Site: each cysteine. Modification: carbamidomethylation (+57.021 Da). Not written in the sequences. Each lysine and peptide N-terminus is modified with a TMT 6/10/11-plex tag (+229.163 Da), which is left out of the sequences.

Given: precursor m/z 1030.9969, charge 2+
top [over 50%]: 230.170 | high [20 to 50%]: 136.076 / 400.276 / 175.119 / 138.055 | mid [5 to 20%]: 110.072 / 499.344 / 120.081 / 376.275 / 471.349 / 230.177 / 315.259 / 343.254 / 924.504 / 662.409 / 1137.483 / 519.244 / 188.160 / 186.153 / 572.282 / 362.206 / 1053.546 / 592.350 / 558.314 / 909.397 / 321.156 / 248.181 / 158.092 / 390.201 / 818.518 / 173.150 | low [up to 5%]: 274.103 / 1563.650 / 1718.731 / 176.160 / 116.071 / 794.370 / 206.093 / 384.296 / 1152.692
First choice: LGVYFDEYSGESFYR (prob. 99%)
PTMs: only the fixed ones | Chemical formula: C94[13C]4H134N19[15N]O29 | Share of listed intensity explained: 65% | Cleavages seen: 8 of 14 | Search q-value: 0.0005 | Source protein: Probable arginine--tRNA ligase, mitochondrial (RARS2, Q5T160) | Position in protein: 259-273 | Measured neutral mass: 2059.979 Da | Residues whose order the peaks leave open: F5-D6, Y8-E11, S12-Y14
Assignments: 175.12 = y1 | 572.28 = y4 | 1137.48 = y9 | 1718.73 = y14 | 343.25 = b1 | 400.28 = b2 | 499.34 = b3 | 662.41 = b4 | 924.50 = b6 | 1053.55 = b7 | 158.09 = y1-NH3 | 321.16 = y2-NH3 | 315.26 = a1 | 471.35 = a3 | 274.10 = int SGE | 120.08 = imm F | 136.08 = imm Y | 230.17 = intact tag

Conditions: Sample origin: Homo sapiens. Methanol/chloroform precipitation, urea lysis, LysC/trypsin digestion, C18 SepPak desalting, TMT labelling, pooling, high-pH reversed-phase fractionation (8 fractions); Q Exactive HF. Experimental condition: run type: fraction series; material: cells; fraction: 4. Digest: trypsin. Instrument used: Q Exactive HF. Fragmentation used: HCD.